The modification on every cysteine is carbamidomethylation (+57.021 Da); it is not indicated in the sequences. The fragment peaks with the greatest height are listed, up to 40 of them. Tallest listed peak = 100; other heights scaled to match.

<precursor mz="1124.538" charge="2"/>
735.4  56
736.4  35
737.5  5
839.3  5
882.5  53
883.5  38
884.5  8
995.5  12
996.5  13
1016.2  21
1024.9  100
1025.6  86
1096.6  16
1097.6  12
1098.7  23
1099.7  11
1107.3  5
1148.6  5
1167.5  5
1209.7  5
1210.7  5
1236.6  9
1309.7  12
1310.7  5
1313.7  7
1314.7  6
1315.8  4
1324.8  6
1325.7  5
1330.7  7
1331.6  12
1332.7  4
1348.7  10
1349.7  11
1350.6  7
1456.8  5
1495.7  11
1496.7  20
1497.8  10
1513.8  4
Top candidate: TVPTYCAMDLTLFPFDTQK
Confidence: 90%
Calculated monoisotopic mass: 2247.0592 Da
Share of listed intensity explained: 49%
Bonds covered: 7 of 18
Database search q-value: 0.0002
Peak annotations: y(17) 2+ at 1024.9 | y(6) at 735.4 | y(7) at 882.5 | y(7) M+1 at 883.5 | y(9) at 1096.6 | y(8) at 995.5 | y(9) M+1 at 1097.6 | b(13)-H2O at 1495.7 | b(12)-H2O at 1348.7 | y(11) at 1324.8 | y(11) M+1 at 1325.7 | y(10) at 1209.7 | b(13) at 1513.8

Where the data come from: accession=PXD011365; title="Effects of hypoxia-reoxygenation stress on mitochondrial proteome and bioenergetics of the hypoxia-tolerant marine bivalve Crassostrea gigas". Sample species: Magallana gigas. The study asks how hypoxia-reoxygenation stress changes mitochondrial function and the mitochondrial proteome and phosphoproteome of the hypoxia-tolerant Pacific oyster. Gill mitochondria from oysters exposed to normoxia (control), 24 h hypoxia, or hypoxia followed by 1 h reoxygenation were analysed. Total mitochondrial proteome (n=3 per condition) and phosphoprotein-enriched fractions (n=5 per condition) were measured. The protease here was trypsin. Fragments were measured at unit resolution, so match them within 0.5 m/z.